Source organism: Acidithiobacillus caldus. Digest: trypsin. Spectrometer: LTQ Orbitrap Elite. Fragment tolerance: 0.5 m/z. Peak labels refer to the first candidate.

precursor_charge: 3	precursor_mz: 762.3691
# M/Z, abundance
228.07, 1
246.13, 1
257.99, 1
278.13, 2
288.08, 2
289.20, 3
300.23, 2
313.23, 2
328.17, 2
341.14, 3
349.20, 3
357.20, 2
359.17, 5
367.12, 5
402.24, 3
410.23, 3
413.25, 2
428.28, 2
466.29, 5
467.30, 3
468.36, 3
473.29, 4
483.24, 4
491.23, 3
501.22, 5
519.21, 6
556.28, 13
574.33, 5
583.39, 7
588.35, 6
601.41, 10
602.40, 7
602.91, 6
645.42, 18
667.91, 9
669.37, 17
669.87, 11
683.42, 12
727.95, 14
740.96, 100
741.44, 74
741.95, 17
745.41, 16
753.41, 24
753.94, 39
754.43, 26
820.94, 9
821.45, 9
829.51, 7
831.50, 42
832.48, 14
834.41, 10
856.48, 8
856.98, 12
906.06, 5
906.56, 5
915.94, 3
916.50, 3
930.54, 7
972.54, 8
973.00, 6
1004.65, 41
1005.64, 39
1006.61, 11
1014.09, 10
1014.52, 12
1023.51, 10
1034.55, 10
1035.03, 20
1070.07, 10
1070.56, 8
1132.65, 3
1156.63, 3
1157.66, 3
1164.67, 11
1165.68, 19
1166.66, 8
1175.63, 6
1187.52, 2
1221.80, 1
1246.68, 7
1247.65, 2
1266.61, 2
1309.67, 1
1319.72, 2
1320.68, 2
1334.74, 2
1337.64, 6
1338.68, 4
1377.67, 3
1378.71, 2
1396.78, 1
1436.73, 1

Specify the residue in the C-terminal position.
Lysine (K).

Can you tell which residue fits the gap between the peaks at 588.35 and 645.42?
The peaks are 57.07 apart, matching glycine (G) with residue mass 57.02.

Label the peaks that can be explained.
y3 +AAK	289.20
y4 +L	402.24
y6 +GE	588.35
y7 +G	645.42
y9 +AD	831.50
y10 +V	930.54
y11++ +A	501.22
y13++ +AE	601.41
y17++	856.48
y18++ +V	906.06
y20++ +SE	1014.09
b5	574.33
b7 +YP	834.41
b13++	727.95
b15++ +AD	820.94
b20++	1034.55
b5-H2O	556.28
b12-H2O	1337.64
b12-H2O++	669.37
b14-H2O++	754.43
y9 M+1	832.48
b12-H2O M+1	1338.68

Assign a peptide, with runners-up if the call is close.
EESEVYPHLAEAVADGGELAAK
Probability: 98%

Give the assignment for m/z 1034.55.
m/z 1034.55 is due to b20++, that is, the first 20 residues (EESEVYPHLAEAVADGGELA), charge 2+.

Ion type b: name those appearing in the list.
b5, b7, b13, b15 and b20.